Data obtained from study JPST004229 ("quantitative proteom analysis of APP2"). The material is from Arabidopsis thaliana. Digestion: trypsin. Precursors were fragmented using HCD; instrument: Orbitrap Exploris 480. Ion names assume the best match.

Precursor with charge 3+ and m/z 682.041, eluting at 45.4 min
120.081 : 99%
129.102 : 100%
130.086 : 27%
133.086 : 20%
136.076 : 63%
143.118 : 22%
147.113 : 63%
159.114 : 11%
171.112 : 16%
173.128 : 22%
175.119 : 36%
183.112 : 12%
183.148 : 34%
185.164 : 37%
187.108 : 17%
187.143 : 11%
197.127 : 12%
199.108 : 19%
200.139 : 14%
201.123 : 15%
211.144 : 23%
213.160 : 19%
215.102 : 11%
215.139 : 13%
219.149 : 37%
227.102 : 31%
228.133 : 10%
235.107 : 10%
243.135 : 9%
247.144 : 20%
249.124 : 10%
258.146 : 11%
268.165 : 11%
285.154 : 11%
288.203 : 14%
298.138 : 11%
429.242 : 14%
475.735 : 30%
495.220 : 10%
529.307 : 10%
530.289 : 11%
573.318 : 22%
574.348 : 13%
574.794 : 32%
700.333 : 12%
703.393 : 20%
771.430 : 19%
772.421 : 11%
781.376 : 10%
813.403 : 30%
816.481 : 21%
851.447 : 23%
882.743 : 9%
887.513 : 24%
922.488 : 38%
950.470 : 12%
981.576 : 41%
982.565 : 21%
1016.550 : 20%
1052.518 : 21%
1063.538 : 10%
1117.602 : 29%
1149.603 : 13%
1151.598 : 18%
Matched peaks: 129.102 [y1-H2O] | 120.081 [b2-H2O 2+] | 147.113 [y1] | 981.576 [y9] | 813.403 [b7] | 475.735 [b8 2+] | 130.086 [y1-NH3] | 573.318 [y5] | 771.430 [y7] | 700.333 [b6] | 950.470 [b8] | 258.146 [y2-H2O] | 1063.538 [b9]
Plausible peptides:
1. KQEDQAIHIPLPTPLSEK: highly likely, 90%
Theoretical neutral mass: 2043.1001 Da
Explained intensity: 33%
Bonds covered: 7 of 17
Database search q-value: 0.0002
Residues the ladder does not order: K1-A6, P10-L11, P12-T13, P14-E17